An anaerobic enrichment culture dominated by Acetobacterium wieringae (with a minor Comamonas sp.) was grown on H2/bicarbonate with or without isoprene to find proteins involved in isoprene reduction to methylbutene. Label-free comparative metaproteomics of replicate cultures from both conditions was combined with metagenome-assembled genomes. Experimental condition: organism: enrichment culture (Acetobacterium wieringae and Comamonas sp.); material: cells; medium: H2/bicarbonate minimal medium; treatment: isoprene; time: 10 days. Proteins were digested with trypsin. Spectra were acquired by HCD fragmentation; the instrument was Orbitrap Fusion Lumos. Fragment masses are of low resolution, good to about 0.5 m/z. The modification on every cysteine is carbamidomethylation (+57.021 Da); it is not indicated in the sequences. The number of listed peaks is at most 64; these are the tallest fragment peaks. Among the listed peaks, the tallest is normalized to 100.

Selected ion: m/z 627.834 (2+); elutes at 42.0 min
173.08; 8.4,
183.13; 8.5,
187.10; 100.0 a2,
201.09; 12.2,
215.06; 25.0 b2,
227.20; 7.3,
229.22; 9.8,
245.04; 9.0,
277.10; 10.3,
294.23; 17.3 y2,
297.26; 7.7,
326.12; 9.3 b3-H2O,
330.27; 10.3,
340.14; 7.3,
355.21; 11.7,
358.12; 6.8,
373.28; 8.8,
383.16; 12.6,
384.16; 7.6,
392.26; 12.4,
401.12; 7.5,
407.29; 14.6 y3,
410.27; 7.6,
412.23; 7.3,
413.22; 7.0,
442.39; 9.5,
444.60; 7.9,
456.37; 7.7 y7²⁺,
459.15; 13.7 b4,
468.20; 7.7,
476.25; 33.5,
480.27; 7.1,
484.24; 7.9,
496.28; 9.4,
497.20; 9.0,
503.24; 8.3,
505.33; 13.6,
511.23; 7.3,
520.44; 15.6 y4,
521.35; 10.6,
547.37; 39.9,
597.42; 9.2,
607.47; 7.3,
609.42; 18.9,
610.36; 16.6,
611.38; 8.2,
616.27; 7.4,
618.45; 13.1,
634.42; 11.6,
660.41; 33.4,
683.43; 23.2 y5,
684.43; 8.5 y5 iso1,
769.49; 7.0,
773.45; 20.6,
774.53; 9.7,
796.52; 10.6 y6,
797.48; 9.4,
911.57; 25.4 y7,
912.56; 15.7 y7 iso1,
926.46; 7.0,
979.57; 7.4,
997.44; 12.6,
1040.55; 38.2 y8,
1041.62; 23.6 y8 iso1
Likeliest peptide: DVEDIYLIFK, very strong
Modified residues: none | Calculated mass: 1253.6544 Da | Matched intensity: 39% | Neutral mass: 1253.653 Da